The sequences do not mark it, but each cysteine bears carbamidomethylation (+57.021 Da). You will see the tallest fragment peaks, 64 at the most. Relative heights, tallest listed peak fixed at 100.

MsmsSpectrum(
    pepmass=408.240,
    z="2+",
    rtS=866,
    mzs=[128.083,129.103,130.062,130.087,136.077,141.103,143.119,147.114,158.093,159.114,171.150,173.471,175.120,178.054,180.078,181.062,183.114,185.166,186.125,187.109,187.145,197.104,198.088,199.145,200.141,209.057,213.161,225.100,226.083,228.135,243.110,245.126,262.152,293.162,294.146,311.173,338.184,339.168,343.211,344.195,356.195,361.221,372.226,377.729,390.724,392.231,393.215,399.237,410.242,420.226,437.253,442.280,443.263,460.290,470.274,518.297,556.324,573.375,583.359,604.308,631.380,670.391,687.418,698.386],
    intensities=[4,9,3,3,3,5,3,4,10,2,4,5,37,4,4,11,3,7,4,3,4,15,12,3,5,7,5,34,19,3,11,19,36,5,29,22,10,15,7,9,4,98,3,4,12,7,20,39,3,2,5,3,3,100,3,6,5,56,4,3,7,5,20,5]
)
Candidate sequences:
#1 QNIVVSR, 99%
Mods: none
Formula: C34H62N12O11
Matched intensity: 70%
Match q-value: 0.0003
Marked peaks: {"175.120": "y1", "262.152": "y2", "361.221": "y3", "460.290": "y4", "573.375": "y5", "687.418": "y6", "243.110": "b2", "356.195": "b3", "158.093": "y1-NH3", "245.126": "y2-NH3", "343.211": "y3-H2O", "344.195": "y3-NH3", "442.280": "y4-H2O", "443.263": "y4-NH3", "670.391": "y6-NH3", "225.100": "b2-H2O", "226.083": "b2-NH3", "338.184": "b3-H2O", "339.168": "b3-NH3", "437.253": "b4-H2O", "399.237": "p-H2O++", "159.114": "internal VS-CO", "171.150": "internal VV-CO", "185.166": "internal IV-CO", "187.109": "internal VS", "199.145": "internal VV", "200.141": "internal NI-CO", "213.161": "internal IV", "228.135": "internal NI"}

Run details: Sample from Candidatus Kuenenia stuttgartensis. The sample: run type: fraction series; strain: CSTR1; material: cell extract; extract: size exclusion fraction F3 (0.5 mL); fraction: F3. Protein digestion was performed with trypsin. MS2 spectra: HCD, acquired on Orbitrap Fusion.